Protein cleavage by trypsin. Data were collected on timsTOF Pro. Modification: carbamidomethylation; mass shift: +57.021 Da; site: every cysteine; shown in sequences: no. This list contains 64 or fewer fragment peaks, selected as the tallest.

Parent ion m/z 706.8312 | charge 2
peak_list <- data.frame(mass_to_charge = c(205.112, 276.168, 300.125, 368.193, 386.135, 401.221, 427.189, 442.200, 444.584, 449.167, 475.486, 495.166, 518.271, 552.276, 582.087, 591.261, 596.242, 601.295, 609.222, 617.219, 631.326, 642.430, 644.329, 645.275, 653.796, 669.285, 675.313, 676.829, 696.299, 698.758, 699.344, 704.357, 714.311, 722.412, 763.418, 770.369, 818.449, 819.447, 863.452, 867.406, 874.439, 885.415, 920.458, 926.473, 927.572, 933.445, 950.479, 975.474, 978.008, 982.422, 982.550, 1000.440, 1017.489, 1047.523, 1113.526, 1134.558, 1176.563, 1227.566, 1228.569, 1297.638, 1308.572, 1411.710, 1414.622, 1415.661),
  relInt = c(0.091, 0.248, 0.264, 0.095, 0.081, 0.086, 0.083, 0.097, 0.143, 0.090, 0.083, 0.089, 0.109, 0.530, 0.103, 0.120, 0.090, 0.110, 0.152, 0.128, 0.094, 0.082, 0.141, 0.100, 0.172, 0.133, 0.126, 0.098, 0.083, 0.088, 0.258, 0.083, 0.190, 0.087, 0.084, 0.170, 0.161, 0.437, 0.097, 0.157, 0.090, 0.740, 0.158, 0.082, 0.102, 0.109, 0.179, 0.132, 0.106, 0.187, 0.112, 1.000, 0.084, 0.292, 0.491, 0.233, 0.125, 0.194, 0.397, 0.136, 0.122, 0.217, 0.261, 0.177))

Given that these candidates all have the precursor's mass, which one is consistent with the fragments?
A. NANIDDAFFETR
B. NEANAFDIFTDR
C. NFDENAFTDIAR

(A)
Matched b and y ions per candidate: 10 for A, 0 for B and 0 for C.

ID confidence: near certain, 99%
Labelled peaks: 276.168 y2, 552.276 y4, 699.344 y5, 770.369 y6, 885.415 y7, 1000.440 y8, 1113.526 y9, 1227.566 y10, 300.125 b3, 714.311 b7, 867.406 y7-18, 982.422 y8-18, 696.299 b7-18, 449.167 DDAF internal